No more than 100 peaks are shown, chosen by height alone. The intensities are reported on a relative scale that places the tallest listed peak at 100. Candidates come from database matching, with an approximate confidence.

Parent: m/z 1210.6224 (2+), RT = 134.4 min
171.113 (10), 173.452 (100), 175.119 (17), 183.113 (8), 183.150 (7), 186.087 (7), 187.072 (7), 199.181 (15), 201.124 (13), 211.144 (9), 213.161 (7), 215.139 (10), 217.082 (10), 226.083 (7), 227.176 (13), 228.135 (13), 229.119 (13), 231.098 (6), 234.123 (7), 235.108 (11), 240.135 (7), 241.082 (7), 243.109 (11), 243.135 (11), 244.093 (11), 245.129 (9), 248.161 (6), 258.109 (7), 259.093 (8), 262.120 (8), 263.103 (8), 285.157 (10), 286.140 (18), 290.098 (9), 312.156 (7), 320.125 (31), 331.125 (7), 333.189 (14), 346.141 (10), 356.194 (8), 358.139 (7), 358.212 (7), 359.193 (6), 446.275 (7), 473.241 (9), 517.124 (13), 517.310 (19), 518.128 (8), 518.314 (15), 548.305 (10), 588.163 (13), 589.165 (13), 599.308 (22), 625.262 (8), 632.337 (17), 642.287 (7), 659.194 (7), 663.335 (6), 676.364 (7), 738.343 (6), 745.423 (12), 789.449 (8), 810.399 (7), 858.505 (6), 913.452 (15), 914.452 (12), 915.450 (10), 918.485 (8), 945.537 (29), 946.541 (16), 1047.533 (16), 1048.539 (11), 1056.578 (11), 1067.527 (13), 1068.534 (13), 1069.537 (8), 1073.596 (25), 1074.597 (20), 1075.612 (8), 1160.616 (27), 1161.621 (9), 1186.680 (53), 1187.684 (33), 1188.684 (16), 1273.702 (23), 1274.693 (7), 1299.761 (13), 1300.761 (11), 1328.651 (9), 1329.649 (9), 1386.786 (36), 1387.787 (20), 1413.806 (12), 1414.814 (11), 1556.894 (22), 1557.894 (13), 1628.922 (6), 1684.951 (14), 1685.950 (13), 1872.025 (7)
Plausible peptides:
#1 DGFVMGEGAGILILEELESALTR - 0.99
Matched intensity: 21%; Bond coverage: 11 of 22; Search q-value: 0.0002; Source protein: 3-oxoacyl-[acyl-carrier-protein] synthase 2 (fabF, D5RC74); Position in protein: 227-249; Organism: Fusobacterium nucleatum; Neutral mass: 2419.230 Da
Ions assigned: 175.12 y1, 320.13 b3, 676.36 y6, 789.45 y7, 918.49 y8, 1047.53 y9, 1048.54 y9 isotope, 1160.62 y10, 1161.62 y10 isotope, 1273.70 y11, 1386.79 y12, 1387.79 y12 isotope, 1556.89 y14, 1557.89 y14 isotope, 1684.95 y16, 1685.95 y16 isotope

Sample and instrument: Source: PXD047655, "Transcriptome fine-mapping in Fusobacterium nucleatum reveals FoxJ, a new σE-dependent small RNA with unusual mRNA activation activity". Sampled organism(s): Fusobacterium nucleatum subsp. nucleatum ATCC 23726. Recorded for this sample: strain: ATCC 23726; material: cells; genome: NZ_CP028109.1. Protease used: trypsin. Instrument: Orbitrap Fusion, HCD.